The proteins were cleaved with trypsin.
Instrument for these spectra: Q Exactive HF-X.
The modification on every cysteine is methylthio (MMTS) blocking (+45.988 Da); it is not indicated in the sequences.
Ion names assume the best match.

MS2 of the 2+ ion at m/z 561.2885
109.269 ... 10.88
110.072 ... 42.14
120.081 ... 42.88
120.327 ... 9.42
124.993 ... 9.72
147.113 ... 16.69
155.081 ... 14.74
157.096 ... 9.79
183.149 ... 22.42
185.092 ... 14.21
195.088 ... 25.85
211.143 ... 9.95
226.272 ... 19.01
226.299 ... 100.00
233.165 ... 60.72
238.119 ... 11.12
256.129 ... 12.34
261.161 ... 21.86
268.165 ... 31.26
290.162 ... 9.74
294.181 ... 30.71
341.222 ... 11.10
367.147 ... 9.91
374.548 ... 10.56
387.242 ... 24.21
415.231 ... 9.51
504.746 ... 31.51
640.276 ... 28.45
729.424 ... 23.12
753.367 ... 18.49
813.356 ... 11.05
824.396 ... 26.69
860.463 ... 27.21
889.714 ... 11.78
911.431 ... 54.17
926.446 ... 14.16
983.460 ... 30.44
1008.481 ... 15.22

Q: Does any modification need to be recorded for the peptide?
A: Modifications to report: none.

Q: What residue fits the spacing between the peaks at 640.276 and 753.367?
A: Peak-to-peak difference 113.091; matches leucine or isoleucine (L/I), residue mass 113.084.

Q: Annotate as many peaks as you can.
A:
147.113  y_1+
183.149  a_2+
211.143  b_2+
238.119  int. PSA-H2O
256.129  int. PSA
367.147  y_3+
504.746  y_10++
640.276  y_6+
753.367  y_7+
824.396  y_8+
911.431  y_9+
1008.481  y_10+

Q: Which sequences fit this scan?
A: LPSALTATACK [0.99]

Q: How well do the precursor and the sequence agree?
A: Taking 561.2883 as the calculated m/z, the error equals +0.4 ppm.

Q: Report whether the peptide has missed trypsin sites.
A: Zero missed sites.